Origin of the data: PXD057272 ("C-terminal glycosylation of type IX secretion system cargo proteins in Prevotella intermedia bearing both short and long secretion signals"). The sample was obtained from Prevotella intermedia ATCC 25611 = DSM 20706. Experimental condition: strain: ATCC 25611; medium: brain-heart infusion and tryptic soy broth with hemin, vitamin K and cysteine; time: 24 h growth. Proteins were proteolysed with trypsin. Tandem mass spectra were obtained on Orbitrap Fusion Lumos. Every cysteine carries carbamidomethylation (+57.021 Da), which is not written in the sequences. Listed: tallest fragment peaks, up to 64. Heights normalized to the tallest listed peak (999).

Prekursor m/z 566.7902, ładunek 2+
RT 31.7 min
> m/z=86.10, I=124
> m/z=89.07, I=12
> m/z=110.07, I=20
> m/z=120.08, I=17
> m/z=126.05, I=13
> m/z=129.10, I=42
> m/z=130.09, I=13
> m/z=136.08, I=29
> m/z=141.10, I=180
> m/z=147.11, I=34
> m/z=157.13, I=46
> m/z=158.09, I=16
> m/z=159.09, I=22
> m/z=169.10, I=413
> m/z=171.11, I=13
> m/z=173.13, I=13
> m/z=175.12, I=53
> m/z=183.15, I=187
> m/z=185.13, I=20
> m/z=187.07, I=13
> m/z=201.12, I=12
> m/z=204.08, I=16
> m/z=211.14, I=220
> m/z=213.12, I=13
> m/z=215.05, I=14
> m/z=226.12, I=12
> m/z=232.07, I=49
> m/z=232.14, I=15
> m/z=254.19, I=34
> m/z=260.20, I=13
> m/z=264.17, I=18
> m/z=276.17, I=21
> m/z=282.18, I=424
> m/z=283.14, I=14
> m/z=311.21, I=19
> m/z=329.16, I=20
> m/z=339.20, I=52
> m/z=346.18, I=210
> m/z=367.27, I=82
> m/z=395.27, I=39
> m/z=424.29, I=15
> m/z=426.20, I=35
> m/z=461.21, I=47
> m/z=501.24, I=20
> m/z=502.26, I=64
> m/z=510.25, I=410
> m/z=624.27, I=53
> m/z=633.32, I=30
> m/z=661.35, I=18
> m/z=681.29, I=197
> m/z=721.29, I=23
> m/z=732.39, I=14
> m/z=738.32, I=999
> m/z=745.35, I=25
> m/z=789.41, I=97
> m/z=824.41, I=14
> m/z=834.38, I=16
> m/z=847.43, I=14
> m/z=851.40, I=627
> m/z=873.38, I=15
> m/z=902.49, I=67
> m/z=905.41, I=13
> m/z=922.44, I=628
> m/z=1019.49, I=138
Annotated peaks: y1+ +R = 175.12; y2+ +G = 232.14; y3+ +N = 346.18; y4+ +D = 461.21; y5+ +Y = 624.27; y6+ +G = 681.29; y7+ +G = 738.32; y8+ +L = 851.40; y8++ = 426.20; y9+ +A = 922.44; y10+ +P = 1019.49; y10++ = 510.25; b2+ +LP = 211.14; b3+ +A = 282.18; b4+ +L = 395.27; y1-NH3+ = 158.09; y3-NH3+ = 329.16; y7-NH3+ = 721.29; y8-NH3+ = 834.38; y9-NH3+ = 905.41; y10-H2O++ = 501.24; b3-H2O+ = 264.17; a2+ = 183.15; a3+ = 254.19; a4+ = 367.27; int PA-CO = 141.10; int AL-CO = 157.13; int PA = 169.10; int LG = 171.11; int AL = 185.13; int PALG = 339.20; immonium L/I = 86.10; immonium Y = 136.08
Putative peptide: LPALGGYDNGR
Chance of being right: 0.99
Competing matches: none close
PTMs: none
Theoretical neutral mass: 1131.5673 Da
Cleavages seen: 10 of 10
Taxon: Prevotella intermedia
Precursor neutral mass: 1131.566 Da